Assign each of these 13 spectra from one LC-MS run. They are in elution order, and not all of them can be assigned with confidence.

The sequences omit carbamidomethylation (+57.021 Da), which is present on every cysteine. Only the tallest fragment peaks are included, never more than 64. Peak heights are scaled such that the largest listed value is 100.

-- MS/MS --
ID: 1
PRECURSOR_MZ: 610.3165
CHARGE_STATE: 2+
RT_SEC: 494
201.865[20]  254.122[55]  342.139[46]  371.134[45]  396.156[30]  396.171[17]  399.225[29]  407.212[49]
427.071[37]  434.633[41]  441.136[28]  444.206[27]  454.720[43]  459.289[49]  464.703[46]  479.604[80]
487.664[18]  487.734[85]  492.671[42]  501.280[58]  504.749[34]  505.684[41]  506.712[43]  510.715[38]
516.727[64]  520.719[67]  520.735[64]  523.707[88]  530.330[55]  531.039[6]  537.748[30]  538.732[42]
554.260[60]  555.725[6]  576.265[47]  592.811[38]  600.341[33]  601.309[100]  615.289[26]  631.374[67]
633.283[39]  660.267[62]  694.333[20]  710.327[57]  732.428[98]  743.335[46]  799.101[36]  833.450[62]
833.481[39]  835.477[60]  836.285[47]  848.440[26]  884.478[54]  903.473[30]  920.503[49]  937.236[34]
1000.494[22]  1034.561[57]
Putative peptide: GAGNSTTTAQLAK (prob. 99%)
Precursor mass error: -1.6 ppm
Fragment matches: 459.29 is y4; 530.33 is y5; 601.31 is parent-18(2+); 631.37 is y6; 732.43 is y7; 743.34 is b9-18; 833.48 is y8; 903.47 is y9-17; 920.50 is y9; 1034.56 is y10

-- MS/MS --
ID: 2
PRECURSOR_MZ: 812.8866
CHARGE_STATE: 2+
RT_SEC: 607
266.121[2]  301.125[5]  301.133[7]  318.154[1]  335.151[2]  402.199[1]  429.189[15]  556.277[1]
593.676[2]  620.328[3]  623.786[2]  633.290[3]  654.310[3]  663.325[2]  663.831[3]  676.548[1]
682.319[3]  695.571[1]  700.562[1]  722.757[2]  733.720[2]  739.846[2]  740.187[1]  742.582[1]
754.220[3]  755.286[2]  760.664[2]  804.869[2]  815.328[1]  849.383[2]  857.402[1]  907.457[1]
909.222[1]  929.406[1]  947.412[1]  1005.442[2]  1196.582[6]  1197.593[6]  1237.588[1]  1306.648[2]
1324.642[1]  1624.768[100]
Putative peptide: YHQPGHEGVTSAVDK (prob. 90%)
Precursor mass error: -3.4 ppm
Fragment matches: 301.13 is b2; 429.19 is b3; 620.33 is y6; 623.79 is b12-18(2+); 654.31 is y13-17(2+); 682.32 is b13(2+); 739.85 is b14(2+); 1005.44 is b9; 1196.58 is y12; 1197.59 is y12 isotope; 1306.65 is y13-18; 1324.64 is y13; 1624.77 is parent

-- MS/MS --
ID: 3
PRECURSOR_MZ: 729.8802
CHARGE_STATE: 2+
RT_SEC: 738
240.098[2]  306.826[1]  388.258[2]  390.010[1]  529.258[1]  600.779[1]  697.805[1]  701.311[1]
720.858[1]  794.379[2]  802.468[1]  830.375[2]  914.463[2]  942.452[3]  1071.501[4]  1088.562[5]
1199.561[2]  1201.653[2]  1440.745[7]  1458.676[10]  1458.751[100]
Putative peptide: EQLSAERQEQIK (prob. 90%)
Precursor mass error: -1.1 ppm
Fragment matches: 240.10 is b2-18; 388.26 is y3; 529.26 is b5; 914.46 is a8; 942.45 is b8; 1071.50 is b9; 1088.56 is y9; 1199.56 is b10; 1201.65 is y10; 1458.75 is parent

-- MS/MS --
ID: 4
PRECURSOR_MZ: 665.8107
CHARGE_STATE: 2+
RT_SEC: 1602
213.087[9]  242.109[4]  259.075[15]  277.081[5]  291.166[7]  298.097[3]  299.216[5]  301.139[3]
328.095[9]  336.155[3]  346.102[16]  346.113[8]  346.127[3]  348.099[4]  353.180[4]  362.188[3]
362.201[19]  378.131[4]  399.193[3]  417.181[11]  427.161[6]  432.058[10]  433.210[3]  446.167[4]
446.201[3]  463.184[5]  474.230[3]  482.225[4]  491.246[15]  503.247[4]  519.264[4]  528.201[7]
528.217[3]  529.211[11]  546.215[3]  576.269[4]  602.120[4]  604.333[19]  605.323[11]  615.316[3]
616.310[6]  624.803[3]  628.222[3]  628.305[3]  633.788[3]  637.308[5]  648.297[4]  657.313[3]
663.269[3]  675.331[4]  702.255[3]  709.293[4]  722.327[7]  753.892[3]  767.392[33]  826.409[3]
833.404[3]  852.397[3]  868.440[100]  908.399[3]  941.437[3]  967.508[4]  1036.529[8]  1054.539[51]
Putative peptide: EM[Oxidation]SVTYIEASGK (prob. 99%)
Precursor mass error: -4.0 ppm
Fragment matches: 213.09 is b2-64; 259.08 is b2-18; 291.17 is y3; 362.20 is y4; 463.18 is b4; 491.25 is y5; 519.26 is y10-17(2+); 604.33 is y6; 767.39 is y7; 868.44 is y8; 967.51 is y9; 1036.53 is y10-18; 1054.54 is y10

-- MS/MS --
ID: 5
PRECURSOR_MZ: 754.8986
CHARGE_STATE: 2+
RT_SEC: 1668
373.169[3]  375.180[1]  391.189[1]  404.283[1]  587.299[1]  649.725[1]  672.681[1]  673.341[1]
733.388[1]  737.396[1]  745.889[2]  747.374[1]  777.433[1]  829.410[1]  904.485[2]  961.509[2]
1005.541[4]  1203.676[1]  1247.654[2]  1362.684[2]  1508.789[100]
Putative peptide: LITREYQTIEDK (prob. 90%)
Precursor mass error: -3.7 ppm
Fragment matches: 373.17 is y3-18; 587.30 is y5-18; 673.34 is b11-17(2+); 745.89 is parent-18(2+); 904.49 is b7; 1005.54 is b8; 1247.65 is b10; 1362.68 is b11; 1508.79 is parent

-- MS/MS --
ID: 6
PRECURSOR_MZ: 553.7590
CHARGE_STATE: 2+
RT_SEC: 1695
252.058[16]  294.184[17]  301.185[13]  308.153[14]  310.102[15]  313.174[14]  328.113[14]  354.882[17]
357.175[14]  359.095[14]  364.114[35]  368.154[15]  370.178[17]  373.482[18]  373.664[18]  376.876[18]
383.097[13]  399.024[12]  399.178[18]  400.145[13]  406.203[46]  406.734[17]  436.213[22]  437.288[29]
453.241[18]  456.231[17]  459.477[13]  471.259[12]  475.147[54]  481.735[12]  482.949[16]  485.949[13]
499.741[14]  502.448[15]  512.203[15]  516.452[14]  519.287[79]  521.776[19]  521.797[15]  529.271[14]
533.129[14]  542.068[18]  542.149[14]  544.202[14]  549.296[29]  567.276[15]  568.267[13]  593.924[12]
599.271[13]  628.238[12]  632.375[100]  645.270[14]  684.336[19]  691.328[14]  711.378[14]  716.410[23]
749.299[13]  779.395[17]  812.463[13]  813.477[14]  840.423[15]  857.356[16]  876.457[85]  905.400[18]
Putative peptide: DDPM[Oxidation]LLSSGR (prob. 99%)
Precursor mass error: -3.5 ppm
Fragment matches: 310.10 is b3-18; 328.11 is b3; 406.20 is y4; 471.26 is int(PM[Oxidation]LL); 475.15 is b4; 519.29 is y5; 632.38 is y6; 812.46 is y8-64; 876.46 is y8

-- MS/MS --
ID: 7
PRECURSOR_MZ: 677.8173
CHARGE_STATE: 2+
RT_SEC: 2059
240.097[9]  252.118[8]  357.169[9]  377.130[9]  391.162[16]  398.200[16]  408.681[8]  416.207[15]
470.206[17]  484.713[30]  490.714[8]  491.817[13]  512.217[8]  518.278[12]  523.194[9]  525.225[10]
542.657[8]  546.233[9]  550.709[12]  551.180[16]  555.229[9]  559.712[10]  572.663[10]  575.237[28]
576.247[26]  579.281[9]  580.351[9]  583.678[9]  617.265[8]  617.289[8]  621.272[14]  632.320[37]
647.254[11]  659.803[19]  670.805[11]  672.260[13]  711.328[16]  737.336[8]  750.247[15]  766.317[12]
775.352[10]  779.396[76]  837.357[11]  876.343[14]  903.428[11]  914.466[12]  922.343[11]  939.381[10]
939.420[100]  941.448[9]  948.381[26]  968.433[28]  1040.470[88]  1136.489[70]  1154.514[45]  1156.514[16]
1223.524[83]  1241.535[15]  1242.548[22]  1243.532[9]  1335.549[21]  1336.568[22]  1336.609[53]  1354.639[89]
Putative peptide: LSNTCFNEIEK (prob. 99%)
Precursor mass error: -2.5 ppm
Fragment matches: 391.16 is int(FNE); 398.20 is b4-18; 416.21 is b4; 512.22 is y8-17(2+); 518.28 is y4; 523.19 is int(NTCF); 576.25 is b5; 621.27 is y10(2+); 632.32 is y5; 779.40 is y6; 837.36 is b7; 939.42 is y7; 948.38 is b8-18; 1040.47 is y8; 1136.49 is y9-18; 1154.51 is y9; 1223.52 is y10-18; 1241.54 is y10; 1242.55 is y10 isotope

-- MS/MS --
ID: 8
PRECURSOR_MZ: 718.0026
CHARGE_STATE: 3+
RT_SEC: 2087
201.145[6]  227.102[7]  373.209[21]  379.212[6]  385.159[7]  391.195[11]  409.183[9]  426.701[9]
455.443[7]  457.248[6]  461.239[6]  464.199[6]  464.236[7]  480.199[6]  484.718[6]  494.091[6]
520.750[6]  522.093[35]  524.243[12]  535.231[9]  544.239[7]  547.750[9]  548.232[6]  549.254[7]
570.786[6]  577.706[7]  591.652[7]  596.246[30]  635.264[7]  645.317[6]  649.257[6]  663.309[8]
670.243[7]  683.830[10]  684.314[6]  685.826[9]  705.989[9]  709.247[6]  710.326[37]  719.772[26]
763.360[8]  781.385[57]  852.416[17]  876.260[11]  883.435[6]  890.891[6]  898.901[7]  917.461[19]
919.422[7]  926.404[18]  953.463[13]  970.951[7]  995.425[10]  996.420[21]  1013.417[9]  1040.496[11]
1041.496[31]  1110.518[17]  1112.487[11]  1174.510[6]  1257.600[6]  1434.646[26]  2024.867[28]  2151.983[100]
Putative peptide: HGTDLWTDSVSTAPSHSPEK (prob. 90%)
Precursor mass error: -0.4 ppm
Fragment matches: 373.21 is y3; 391.20 is y7(2+); 409.18 is int(PSHS); 520.75 is y10(2+); 524.24 is b5; 547.75 is b10-18(2+); 710.33 is b6; 763.36 is y7-18; 781.39 is y7; 852.42 is y8; 926.40 is b8; 953.46 is y9; 970.95 is y18-17(2+); 995.43 is b9-18; 1013.42 is b9; 1040.50 is y10; 1112.49 is b10; 2151.98 is parent

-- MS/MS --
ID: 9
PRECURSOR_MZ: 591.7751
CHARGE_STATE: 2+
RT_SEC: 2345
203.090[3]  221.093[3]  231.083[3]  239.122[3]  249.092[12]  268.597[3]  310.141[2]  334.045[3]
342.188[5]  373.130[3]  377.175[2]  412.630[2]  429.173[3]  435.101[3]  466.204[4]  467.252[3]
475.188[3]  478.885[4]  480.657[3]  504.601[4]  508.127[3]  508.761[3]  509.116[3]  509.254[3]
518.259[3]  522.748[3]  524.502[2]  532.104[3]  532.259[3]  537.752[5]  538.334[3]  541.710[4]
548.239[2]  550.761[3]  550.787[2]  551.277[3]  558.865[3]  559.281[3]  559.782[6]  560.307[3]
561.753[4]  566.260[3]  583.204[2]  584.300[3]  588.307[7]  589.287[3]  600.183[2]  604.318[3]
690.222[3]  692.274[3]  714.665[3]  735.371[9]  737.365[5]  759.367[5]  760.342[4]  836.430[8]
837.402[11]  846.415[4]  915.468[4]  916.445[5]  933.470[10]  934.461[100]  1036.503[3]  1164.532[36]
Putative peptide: M[Oxidation]TPLEQYER (prob. 80%)
Fragment matches: 221.09 is a2; 231.08 is b2-18; 249.09 is b2; 509.25 is y8-18(2+); 518.26 is y8(2+); 837.40 is y6; 916.45 is y7-18; 934.46 is y7

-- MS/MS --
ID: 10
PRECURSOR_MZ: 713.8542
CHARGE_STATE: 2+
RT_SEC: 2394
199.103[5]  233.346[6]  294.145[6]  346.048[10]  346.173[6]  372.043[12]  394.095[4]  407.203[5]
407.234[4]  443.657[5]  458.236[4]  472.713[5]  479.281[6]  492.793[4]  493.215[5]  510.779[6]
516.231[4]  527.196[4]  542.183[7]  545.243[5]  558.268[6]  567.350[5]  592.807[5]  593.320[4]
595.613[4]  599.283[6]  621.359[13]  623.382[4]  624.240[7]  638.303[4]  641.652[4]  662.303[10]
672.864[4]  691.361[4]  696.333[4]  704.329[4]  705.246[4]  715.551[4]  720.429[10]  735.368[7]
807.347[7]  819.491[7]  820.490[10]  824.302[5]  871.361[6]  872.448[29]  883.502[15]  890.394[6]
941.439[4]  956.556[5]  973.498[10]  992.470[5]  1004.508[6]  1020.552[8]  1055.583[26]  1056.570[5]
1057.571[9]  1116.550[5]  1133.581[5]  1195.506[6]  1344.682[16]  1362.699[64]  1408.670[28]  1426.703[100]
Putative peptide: ENYHYVTILM[Oxidation]K (prob. 90%)
Precursor mass error: -1.7 ppm
Fragment matches: 294.15 is y2; 407.23 is y3; 510.78 is y8(2+); 527.20 is b4-17; 621.36 is y5; 720.43 is y6; 819.49 is y7-64; 883.50 is y7; 956.56 is y8-64; 1020.55 is y8; 1116.55 is b9-17; 1133.58 is b9; 1426.70 is parent

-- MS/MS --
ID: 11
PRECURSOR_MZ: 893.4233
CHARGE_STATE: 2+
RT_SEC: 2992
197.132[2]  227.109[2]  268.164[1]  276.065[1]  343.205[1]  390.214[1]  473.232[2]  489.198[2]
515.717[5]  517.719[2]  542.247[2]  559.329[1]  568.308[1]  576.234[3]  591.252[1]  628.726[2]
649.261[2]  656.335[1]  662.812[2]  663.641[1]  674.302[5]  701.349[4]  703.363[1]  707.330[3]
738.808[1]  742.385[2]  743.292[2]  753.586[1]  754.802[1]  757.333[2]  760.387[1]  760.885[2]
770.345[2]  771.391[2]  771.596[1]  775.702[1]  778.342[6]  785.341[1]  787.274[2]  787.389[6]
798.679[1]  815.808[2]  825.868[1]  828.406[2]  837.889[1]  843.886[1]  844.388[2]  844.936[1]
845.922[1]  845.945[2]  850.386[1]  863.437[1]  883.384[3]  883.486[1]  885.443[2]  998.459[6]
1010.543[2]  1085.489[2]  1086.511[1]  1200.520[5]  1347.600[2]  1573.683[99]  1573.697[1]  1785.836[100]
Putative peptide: VLPEFDSPGHTESWGK (prob. 90%)
Precursor mass error: -2.8 ppm
Fragment matches: 390.21 is y3; 568.31 is b5-18; 674.30 is y12(2+); 701.35 is b6; 707.33 is y6; 778.34 is y14-18(2+); 843.89 is y15(2+); 844.39 is y7; 885.44 is b8; 998.46 is y9; 1085.49 is y10; 1200.52 is y11; 1347.60 is y12; 1573.70 is y14; 1785.84 is parent

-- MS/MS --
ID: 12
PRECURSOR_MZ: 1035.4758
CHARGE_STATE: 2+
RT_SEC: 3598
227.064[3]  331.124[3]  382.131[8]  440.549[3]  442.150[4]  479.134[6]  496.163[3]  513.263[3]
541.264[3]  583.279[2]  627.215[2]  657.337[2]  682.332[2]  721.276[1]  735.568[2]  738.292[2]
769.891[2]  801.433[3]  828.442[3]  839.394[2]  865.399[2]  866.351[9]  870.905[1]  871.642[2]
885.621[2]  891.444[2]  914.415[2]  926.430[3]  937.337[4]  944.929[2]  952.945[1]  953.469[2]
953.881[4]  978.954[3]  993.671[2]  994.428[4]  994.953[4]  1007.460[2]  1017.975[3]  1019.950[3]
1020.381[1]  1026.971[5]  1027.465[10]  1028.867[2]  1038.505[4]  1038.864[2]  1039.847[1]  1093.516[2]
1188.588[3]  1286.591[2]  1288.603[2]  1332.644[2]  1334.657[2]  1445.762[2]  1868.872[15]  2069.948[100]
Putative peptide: NSPNELEVHAIQLENSEM[Oxidation] (prob. 90%)
Precursor mass error: -0.0 ppm
Fragment matches: 331.12 is int(ENS); 382.13 is y3; 479.13 is y4-17; 496.16 is y4; 682.33 is int(PNELEV); 721.28 is y6-17; 738.29 is y6; 865.40 is b8-18; 866.35 is y7; 926.43 is y16-17(2+); 952.95 is b17(2+); 1026.97 is parent-17(2+); 1027.47 is parent-17(2+) isotope; 1286.59 is y11; 1332.64 is b12; 1868.87 is y16

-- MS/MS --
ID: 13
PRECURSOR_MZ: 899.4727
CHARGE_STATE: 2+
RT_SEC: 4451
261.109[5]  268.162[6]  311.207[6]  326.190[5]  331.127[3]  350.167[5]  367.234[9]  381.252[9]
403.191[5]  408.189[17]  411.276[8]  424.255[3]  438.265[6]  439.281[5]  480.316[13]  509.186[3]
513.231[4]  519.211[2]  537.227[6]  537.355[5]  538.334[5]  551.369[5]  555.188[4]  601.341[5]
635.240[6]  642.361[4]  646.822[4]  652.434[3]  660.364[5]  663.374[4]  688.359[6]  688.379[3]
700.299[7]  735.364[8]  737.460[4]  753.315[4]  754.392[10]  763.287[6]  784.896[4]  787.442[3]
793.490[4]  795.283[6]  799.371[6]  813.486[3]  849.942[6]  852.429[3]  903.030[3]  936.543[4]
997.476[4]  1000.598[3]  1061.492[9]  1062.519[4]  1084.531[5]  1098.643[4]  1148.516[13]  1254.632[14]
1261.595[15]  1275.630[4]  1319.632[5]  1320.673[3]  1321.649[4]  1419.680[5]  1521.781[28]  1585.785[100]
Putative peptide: VLPAVGISYVVYENM[Oxidation]K (prob. 99%)
Precursor mass error: -4.1 ppm
Fragment matches: 268.16 is int(PAV); 350.17 is int(SYV); 381.25 is b4; 408.19 is y3; 480.32 is b5; 537.23 is y4; 700.30 is y5; 735.36 is y6-64; 737.46 is b8; 784.90 is y14-17(2+); 799.37 is y6; 849.94 is y15(2+); 1061.49 is y8; 1084.53 is y9-64; 1098.64 is b11; 1148.52 is y9; 1254.63 is y11-64; 1261.60 is y10; 1521.78 is y14-64; 1585.79 is y14

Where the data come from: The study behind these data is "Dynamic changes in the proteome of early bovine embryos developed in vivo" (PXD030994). The sample comes from Bos taurus. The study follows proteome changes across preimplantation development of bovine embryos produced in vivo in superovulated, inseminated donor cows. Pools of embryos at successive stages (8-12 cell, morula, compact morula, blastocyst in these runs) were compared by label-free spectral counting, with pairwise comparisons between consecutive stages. Embryo pools lysed, reduced, alkylated and Trypsin/LysC digested with PreOmics iST kit; one embryo-equivalent (~300 ng) on Aurora C18 nanoLC column, 120 min gradient, timsTOF Pro DDA-PASEF; spectral counting quantification. Sample conditions: strain: Holstein (donor dams); material: pooled embryos; setting: developed in vivo; time: blastocyst. Protein cleavage by trypsin. What were the spectra measured on? timsTOF Pro.